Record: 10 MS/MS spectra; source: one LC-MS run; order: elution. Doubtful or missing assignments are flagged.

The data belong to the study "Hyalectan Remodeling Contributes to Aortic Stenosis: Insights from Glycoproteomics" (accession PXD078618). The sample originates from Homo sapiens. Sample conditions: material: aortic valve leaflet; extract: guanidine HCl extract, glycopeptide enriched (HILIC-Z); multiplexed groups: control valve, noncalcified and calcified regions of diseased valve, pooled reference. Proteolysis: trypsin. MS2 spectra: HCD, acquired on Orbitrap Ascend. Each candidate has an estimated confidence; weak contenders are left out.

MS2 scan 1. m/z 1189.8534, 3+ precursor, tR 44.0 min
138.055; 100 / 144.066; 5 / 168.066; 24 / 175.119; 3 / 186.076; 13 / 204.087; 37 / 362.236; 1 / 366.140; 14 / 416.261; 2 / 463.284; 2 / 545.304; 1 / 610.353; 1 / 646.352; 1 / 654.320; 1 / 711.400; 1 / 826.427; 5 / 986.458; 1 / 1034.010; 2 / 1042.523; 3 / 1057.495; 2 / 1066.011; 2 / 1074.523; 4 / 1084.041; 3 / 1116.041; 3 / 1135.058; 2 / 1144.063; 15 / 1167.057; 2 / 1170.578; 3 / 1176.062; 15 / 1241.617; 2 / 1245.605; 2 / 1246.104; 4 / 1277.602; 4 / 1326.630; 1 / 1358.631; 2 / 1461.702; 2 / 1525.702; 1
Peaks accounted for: 175.119 is y1 +R; 416.261 is y3 +QI; 545.304 is y4 +E; 646.352 is y5 +T; 362.236 is b1 +(tmtpro)-G; 463.284 is b2 +T; 610.353 is b3 +F; 711.400 is b4 +T; 826.427 is b5 +D; 986.458 is b6 +C(cam); 1057.495 is b7 +A; 1170.578 is b8 +L; 1241.617 is b9 +A; 1074.523 is y9-NH3; 138.055 is oxonium HexNAc fragment; 144.066 is oxonium HexNAc fragment; 168.066 is oxonium HexNAc-2H2O; 186.076 is oxonium HexNAc-H2O; 204.087 is oxonium HexNAc; 366.140 is oxonium HexHexNAc; 1176.062 is Y1^2; 1277.602 is Y2^2; 1358.631 is Y3^2
Assignment: (tmtpro)-GTFTDC(cam)ALAN(HexNAc3Hex5)M(ox)TEQIR
Confidence: 0.90
Molecular formula: C137[13C]7H236N26[15N]2O71S2 | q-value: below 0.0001

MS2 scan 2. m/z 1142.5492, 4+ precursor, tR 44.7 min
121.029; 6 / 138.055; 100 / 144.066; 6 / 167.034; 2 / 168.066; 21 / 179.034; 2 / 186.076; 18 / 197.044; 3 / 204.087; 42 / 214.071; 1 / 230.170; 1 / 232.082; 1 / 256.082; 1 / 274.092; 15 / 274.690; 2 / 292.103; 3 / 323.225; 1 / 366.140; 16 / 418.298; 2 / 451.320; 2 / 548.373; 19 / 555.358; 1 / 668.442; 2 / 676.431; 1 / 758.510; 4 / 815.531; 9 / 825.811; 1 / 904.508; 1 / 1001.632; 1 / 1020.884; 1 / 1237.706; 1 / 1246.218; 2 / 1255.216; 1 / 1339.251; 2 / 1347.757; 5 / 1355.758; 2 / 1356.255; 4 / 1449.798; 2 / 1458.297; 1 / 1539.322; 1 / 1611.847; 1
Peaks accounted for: 451.320 is y1 +K(tmtpro); 548.373 is y2 +P; 274.690 is y2^2; 758.510 is y4 +PL; 815.531 is y5 +G; 1001.632 is y7 +SV; 418.298 is b1 +(tmtpro)-L; 555.358 is b2 +H; 668.442 is b3 +I; 138.055 is oxonium HexNAc fragment; 144.066 is oxonium HexNAc fragment; 168.066 is oxonium HexNAc-2H2O; 186.076 is oxonium HexNAc-H2O; 204.087 is oxonium HexNAc; 274.092 is oxonium NeuAc-H2O; 292.103 is oxonium NeuAc; 366.140 is oxonium HexHexNAc; 1246.218 is Y0^2; 1347.757 is Y1^2
Assignment: (tmtpro)-LHINHNN(HexNAc4Hex6NeuAc1)LTESVGPLPK(tmtpro)
Confidence: 0.90
Molecular formula: C178[13C]14H314N32[15N]4O89 | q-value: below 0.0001

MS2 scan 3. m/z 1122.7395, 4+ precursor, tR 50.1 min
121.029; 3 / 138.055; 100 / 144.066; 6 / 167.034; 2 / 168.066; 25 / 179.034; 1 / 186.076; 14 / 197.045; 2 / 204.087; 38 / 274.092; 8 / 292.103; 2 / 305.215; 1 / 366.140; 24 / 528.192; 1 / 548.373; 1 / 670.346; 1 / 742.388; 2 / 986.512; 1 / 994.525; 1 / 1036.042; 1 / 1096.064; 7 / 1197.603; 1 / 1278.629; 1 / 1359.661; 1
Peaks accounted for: nothing assigned
Assignment: unassigned

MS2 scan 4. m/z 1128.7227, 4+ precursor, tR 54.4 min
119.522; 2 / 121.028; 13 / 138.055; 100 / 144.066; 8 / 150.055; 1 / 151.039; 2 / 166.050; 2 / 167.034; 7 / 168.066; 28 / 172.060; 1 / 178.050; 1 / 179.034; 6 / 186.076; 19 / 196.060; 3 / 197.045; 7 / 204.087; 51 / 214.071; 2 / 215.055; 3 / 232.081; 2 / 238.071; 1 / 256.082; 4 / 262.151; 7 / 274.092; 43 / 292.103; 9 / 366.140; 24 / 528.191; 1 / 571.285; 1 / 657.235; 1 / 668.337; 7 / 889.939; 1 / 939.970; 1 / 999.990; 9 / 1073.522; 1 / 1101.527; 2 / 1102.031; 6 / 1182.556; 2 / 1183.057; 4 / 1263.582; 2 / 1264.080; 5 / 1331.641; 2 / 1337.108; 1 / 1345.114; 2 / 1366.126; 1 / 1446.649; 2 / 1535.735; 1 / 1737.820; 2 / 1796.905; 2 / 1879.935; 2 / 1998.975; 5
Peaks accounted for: 262.151 is y2 +SR; 571.285 is y5 +PPD; 668.337 is y6 +P; 1101.527 is y10; 138.055 is oxonium HexNAc fragment; 144.066 is oxonium HexNAc fragment; 168.066 is oxonium HexNAc-2H2O; 186.076 is oxonium HexNAc-H2O; 204.087 is oxonium HexNAc; 274.092 is oxonium NeuAc-H2O; 292.103 is oxonium NeuAc; 366.140 is oxonium HexHexNAc; 528.191 is oxonium Hex2HexNAc; 657.235 is oxonium HexHexNAcNeuAc; 999.990 is Y1^2; 1182.556 is Y3^2; 1263.582 is Y4^2; 1998.975 is Y1; 1183.057 is Y3^2 isotope; 1264.080 is Y4^2 isotope
Assignment: (tmtpro)-FENQTGFPPPDSR plus an N-glycan near 2716 Da; its composition is open
Confidence: 0.90

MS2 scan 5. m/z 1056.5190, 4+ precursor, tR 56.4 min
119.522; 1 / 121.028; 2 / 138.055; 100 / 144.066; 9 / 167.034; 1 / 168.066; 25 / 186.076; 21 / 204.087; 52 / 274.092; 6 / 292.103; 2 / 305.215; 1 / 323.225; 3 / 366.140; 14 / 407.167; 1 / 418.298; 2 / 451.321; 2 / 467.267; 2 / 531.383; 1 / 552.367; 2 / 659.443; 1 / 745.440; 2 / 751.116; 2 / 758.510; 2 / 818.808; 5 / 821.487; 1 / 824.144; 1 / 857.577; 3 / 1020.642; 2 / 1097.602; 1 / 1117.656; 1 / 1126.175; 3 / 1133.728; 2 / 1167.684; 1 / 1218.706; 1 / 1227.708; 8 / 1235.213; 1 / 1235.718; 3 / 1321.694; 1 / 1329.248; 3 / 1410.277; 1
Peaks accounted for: nothing assigned
Assignment: no peptide assigned

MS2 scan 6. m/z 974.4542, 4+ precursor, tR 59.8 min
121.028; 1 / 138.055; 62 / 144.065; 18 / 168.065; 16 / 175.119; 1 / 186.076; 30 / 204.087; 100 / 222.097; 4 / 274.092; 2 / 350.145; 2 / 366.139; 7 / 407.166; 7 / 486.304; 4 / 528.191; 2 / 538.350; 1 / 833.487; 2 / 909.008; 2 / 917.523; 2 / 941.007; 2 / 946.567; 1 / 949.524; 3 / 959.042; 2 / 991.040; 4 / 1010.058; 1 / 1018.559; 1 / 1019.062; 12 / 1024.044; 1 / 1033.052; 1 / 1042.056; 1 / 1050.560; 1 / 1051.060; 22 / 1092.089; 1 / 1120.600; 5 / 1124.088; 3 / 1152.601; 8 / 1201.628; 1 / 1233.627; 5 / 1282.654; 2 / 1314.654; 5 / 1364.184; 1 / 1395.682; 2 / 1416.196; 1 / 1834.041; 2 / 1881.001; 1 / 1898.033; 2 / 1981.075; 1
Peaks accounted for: 175.119 is y1 +R; 486.304 is y4 +PTL; 833.487 is y7 +SFL; 946.567 is y8 +L; 138.055 is oxonium HexNAc fragment; 144.065 is oxonium HexNAc fragment; 168.065 is oxonium HexNAc-2H2O; 186.076 is oxonium HexNAc-H2O; 204.087 is oxonium HexNAc; 366.139 is oxonium HexHexNAc; 528.191 is oxonium Hex2HexNAc; 949.524 is Y0^2; 1051.060 is Y1^2; 1124.088 is Y1+Fuc^2; 1233.627 is Y3^2; 1314.654 is Y4^2; 1395.682 is Y5^2; 1898.033 is Y0
Assignment: (tmtpro)-M(ox)IENGSLSFLPTLR, glycosylated (about 1997 Da of glycan, composition uncertain)
Confidence: 0.90

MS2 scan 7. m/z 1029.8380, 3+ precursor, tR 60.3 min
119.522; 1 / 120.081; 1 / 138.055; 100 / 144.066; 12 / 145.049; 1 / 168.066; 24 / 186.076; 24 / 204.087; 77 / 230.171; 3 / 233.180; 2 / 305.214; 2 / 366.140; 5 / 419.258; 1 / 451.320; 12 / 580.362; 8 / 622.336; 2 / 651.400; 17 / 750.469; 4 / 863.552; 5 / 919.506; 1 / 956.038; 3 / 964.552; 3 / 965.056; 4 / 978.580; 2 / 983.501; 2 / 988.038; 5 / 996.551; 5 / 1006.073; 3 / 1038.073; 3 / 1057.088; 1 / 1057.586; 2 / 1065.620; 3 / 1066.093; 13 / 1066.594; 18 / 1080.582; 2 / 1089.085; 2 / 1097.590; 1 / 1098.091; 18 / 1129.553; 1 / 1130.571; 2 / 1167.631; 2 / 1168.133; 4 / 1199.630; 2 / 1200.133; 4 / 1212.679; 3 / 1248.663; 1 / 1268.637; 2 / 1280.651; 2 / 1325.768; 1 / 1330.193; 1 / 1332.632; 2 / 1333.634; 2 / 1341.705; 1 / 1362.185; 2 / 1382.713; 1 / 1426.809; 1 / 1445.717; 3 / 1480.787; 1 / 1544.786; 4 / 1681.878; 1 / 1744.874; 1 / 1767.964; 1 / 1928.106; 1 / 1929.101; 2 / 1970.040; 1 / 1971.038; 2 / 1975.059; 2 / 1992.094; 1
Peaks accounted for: 451.320 is y1 +K(tmtpro); 580.362 is y2 +E; 651.400 is y3 +A; 750.469 is y4 +V; 863.552 is y5 +L; 978.580 is y6 +D; 1065.620 is y7 +S; 1212.679 is y8 +F; 1325.768 is y9 +L; 1426.809 is y10 +T; 419.258 is b1 +(tmtpro)-N; 1129.553 is b7; 1341.705 is b9 +LV; 138.055 is oxonium HexNAc fragment; 144.066 is oxonium HexNAc fragment; 168.066 is oxonium HexNAc-2H2O; 186.076 is oxonium HexNAc-H2O; 204.087 is oxonium HexNAc; 366.140 is oxonium HexHexNAc; 996.551 is Y0^2; 1098.091 is Y1^2; 1199.630 is Y2^2; 1280.651 is Y3^2; 1992.094 is Y0; 120.081 is imm(F); 305.214 is intact tag; 1200.133 is Y2^2 isotope
Assignment: (tmtpro)-N(HexNAc3Hex3)M(ox)TLFSDLVAEK(tmtpro)
Confidence: 0.90
Molecular formula: C118[13C]14H217N19[15N]4O57S | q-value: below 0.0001

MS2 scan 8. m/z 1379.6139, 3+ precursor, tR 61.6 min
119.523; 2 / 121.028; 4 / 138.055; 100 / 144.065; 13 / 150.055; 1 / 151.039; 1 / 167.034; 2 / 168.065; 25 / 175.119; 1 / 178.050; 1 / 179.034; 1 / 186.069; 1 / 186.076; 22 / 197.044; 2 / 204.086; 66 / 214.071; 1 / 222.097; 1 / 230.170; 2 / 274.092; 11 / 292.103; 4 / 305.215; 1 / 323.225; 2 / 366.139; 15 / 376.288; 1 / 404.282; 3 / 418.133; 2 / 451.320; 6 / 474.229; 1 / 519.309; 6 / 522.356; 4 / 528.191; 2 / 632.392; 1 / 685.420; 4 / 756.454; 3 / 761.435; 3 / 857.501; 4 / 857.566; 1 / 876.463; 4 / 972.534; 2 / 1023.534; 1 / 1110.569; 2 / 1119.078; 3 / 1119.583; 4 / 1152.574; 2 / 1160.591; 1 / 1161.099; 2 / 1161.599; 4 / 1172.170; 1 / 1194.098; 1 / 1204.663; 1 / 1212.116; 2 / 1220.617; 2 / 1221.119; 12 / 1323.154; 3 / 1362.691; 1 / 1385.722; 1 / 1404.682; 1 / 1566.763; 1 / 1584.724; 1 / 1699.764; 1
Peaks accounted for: 451.320 is y1 +K(tmtpro); 522.356 is y2 +A; 685.420 is y3 +Y; 756.454 is y4 +A; 857.501 is y5 +T; 404.282 is b1 +(tmtpro)-V; 519.309 is b2 +D; 632.392 is b3 +L; 761.435 is b4 +E; 876.463 is b5 +D; 1023.534 is b6 +F; 1152.574 is b7 +E; 376.288 is a1; 138.055 is oxonium HexNAc fragment; 144.065 is oxonium HexNAc fragment; 168.065 is oxonium HexNAc-2H2O; 186.076 is oxonium HexNAc-H2O; 204.086 is oxonium HexNAc; 366.139 is oxonium HexHexNAc; 528.191 is oxonium Hex2HexNAc; 1119.078 is Y0^2; 1220.617 is Y1^2; 305.215 is intact tag; 1119.583 is Y0^2 isotope
Assignment: (tmtpro)-VDLEDFENNTAYAK(tmtpro) with an N-glycan of about 1899 Da, composition not settled, taking the precursor as the M+1 isotope peak
Confidence: 0.90

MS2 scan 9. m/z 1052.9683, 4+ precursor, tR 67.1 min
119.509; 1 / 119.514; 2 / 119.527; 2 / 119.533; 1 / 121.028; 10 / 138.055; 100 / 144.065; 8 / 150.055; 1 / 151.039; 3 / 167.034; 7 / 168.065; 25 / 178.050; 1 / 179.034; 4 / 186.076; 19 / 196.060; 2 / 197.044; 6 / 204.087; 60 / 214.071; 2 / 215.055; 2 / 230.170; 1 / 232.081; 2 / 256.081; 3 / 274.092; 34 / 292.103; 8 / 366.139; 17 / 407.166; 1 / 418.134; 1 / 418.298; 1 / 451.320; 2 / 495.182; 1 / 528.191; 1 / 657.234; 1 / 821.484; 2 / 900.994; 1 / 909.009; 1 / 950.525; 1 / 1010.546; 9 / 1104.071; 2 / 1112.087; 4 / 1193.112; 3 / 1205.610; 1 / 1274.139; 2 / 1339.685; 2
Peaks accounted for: nothing assigned
Assignment: no confident match

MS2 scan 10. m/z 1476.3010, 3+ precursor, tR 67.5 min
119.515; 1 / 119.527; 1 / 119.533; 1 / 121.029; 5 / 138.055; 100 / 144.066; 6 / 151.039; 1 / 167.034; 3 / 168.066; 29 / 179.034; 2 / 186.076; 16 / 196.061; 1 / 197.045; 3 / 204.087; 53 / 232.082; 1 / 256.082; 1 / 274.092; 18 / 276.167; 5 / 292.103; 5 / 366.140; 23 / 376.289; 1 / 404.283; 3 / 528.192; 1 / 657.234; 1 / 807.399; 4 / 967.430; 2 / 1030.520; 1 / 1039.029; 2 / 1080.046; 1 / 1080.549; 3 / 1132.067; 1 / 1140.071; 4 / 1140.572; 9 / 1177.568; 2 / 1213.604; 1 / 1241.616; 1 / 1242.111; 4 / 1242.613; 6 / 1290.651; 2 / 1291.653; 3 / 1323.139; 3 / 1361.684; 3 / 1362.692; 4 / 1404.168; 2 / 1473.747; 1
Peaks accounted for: 276.167 is y2 +TR; 404.283 is b1 +(tmtpro)-V; 807.399 is b4 +C(cam)QD; 967.430 is b5 +C(cam); 1177.568 is b7 +PL; 1290.651 is b8 +L; 1361.684 is b9 +A; 376.289 is a1; 138.055 is oxonium HexNAc fragment; 144.066 is oxonium HexNAc fragment; 168.066 is oxonium HexNAc-2H2O; 186.076 is oxonium HexNAc-H2O; 204.087 is oxonium HexNAc; 366.140 is oxonium HexHexNAc; 528.192 is oxonium Hex2HexNAc; 1140.071 is Y1^2; 1241.616 is Y2^2; 1140.572 is Y1^2 isotope; 1291.653 is b8 isotope; 1362.692 is b9 isotope
Assignment: (tmtpro)-VC(cam)QDC(cam)PLLAPLNDTR plus an N-glycan near 2351 Da; its composition is open
Confidence: 0.90